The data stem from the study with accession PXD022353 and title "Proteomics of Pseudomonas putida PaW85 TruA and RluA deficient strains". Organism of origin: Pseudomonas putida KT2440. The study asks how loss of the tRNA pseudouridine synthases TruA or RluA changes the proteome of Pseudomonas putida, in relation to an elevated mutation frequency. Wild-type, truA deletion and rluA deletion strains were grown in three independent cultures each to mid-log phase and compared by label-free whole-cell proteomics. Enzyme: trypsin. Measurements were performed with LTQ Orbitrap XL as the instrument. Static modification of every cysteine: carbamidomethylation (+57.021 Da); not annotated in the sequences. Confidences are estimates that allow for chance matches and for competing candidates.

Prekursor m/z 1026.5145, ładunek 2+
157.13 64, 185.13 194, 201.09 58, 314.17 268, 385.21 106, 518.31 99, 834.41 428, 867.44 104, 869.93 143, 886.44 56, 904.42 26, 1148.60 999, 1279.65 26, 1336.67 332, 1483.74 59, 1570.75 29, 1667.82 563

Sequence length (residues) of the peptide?
19 amino acid residues.

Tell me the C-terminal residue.
That is arginine (R).

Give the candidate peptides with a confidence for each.
LAEAPSFGMPALAYDKQSR
Reliability: 0.99

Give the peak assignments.
157.13 a2+ | 185.13 b2+ | 201.09 int. AE | 314.17 b3+ | 385.21 b4+ | 518.31 y4+ | 834.41 y15++ | 867.44 y7+ | 869.93 y16++ | 904.42 b9+ | 1148.60 y10+ | 1279.65 y11+ | 1336.67 y12+ | 1483.74 y13+ | 1570.75 y14+ | 1667.82 y15+

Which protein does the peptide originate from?
Uncharacterized protein PP_0002 (PP_0002, P0A149), residues 219 to 237.

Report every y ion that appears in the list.
y4, y7, y10, y11, y12, y13, y14, y15 and y16.